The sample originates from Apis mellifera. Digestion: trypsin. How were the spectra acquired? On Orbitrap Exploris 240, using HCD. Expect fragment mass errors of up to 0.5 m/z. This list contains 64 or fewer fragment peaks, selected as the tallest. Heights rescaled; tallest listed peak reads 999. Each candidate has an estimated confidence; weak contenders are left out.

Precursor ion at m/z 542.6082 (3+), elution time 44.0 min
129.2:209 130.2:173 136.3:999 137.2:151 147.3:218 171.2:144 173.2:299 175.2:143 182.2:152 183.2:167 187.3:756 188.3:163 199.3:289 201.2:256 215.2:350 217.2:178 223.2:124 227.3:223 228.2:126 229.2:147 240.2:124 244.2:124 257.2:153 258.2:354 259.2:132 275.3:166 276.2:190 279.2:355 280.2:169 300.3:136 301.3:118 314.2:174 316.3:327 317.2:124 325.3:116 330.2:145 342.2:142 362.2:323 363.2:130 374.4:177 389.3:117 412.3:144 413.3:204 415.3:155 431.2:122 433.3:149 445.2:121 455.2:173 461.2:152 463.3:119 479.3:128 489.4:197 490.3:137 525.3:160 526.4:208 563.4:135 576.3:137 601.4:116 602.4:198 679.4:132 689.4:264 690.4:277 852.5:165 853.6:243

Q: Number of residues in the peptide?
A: Number of residues: 14.

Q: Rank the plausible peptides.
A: TIMDDVVYSIDVQK [0.99]

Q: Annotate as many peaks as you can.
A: immonium Y at 136.3 | a_2 at 187.3 | y_2-17 at 258.2 | b_2 at 215.2 | y_6 at 689.4 | y_1 at 147.3 | y_1-18 at 129.2 | y_5 at 602.4 | y_4 at 489.4 | y_3 at 374.4 | y_2 at 275.3 | y_7 at 852.5 | y_2-18 at 257.2 | b_4 at 461.2 | a_4 at 433.3 | b_5 at 576.3

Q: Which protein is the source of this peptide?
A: Dolichyl-diphosphooligosaccharide--protein glycosyltransferase 48 kDa subunit (552051, A0A7M7IM62), residues 301 to 314.

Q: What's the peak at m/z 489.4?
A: Identity of m/z 489.4: y_4 - the last 4 residues (DVQK), charge 1+.